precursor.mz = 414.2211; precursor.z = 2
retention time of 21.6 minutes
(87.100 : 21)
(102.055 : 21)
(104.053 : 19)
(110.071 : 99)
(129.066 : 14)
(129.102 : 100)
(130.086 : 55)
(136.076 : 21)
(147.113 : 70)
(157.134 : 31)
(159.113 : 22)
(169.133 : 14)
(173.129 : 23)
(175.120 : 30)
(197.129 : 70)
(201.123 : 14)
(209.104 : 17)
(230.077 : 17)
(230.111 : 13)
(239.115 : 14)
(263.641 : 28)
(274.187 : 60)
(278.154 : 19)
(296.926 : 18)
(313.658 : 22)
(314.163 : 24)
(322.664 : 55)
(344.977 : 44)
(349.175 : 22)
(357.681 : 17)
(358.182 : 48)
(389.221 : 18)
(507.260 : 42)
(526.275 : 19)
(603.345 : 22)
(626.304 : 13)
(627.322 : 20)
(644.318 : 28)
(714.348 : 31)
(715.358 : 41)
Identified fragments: y1 +R (175.12) | y2 +V (274.19) | y3 +D (389.22) | y4 +H (526.28) | y4^2 (263.64) | y5 +T (627.32) | y5^2 (314.16) | y6 +S (714.35) | y6^2 (357.68) | b2 +LS (201.12) | a2 (173.13) | imm(H) (110.07)
Best hit: LSTHDVR [99%]
PTMs: none
Calculated mass: 826.4297 Da
Bond coverage: 6 of 6
Protein's organism: Bombyx mori
Order not shown by the fragments: none

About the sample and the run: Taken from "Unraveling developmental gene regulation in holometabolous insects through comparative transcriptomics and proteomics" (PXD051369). The sample analysed here came from Bombyx mori. Recorded for this sample: material: whole animal; time: egg, freshly laid (white); stage: egg. Protease used: trypsin. The fragmentation method was HCD, and the measurements were made on Orbitrap Exploris 480.